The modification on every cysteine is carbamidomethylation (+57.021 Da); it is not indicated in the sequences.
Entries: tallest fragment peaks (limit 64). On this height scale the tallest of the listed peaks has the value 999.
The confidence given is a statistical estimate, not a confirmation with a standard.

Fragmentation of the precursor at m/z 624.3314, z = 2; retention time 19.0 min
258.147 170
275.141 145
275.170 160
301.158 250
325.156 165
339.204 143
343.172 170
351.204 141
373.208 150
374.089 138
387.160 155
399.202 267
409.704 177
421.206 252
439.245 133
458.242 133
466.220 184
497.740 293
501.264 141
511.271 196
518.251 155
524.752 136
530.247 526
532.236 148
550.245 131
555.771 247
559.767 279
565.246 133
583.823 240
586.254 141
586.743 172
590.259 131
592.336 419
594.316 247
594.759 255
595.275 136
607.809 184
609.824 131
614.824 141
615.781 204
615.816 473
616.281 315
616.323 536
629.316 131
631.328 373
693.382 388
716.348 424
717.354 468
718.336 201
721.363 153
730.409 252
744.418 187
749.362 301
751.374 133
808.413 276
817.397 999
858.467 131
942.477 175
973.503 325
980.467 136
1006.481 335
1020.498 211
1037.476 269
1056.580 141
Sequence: KIM(+15.99)DILQDQK, 90%
Modified residues: oxidation on M3
Intensity explained: 25%
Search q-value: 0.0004
Neutral mass: 1246.648 Da
Stretches of unproven order: K1-I2, M3-D4, Q9-K10
Peaks accounted for: 258.147 = y2-NH3, 275.170 = y2, 518.251 = y4, 592.336 = precursor-CH4SO²⁺, 615.816 = precursor-NH3²⁺, 616.323 = precursor-NH3²⁺+i, 631.328 = y5, 730.409 = b6, 744.418 = y6, 858.467 = b7, 942.477 = y8-CH4SO, 973.503 = b8, 1006.481 = y8

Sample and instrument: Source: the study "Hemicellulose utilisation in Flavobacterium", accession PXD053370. The material is from Flavobacterium sp. F52. The sample: strain: DSM2064 (UW101); material: whole cells; medium: minimal A medium with glucose. Digestion was done with trypsin. MS instrument: Orbitrap Fusion.